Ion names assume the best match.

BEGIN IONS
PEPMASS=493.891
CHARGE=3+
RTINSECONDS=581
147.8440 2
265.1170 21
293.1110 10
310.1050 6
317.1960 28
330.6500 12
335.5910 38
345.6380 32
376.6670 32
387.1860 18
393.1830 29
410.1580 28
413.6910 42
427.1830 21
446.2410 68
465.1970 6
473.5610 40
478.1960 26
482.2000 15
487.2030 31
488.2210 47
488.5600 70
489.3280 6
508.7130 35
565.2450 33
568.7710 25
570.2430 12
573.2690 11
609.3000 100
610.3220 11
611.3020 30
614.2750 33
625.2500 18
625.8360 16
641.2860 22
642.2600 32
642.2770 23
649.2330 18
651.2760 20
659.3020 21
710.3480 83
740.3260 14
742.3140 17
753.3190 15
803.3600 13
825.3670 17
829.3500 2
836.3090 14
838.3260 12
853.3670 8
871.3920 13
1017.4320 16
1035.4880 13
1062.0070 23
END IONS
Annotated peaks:
- y3 +AAR, 317.1960
- y4 +E, 446.2410
- y5 +Y, 609.3000
- y6 +T, 710.3480
- b4, 427.1830
- b6 +SQ, 642.2600
- b8 +QT, 871.3920
- y9-H2O, 1035.4880
- y10-H2O 2+, 568.7710
- b6-NH3, 625.2500
- b7-H2O 2+, 376.6670
- b8-H2O, 853.3670
- b9-NH3, 1017.4320
- b9-H2O 2+, 508.7130
- a6, 614.2750
- p-NH3 3+, 488.2210
- int(TYEA), 465.1970
- p-NH3 3+ 13C, 488.5600
Peptide: GMHTSQQTYEAAR
Match confidence: confident, 99%
Modifications: none
Theoretical neutral mass: 1478.6572 Da
Source protein: 3-hydroxybutyryl-CoA dehydrogenase (CHLRE_12g534350v5, A0A2K3D509)

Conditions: Derived from Chlamydomonas reinhardtii. The sample: material: purified mitochondria; extract: immunoprecipitation eluate. Proteolysis was carried out with trypsin. The instrument used was Q Exactive.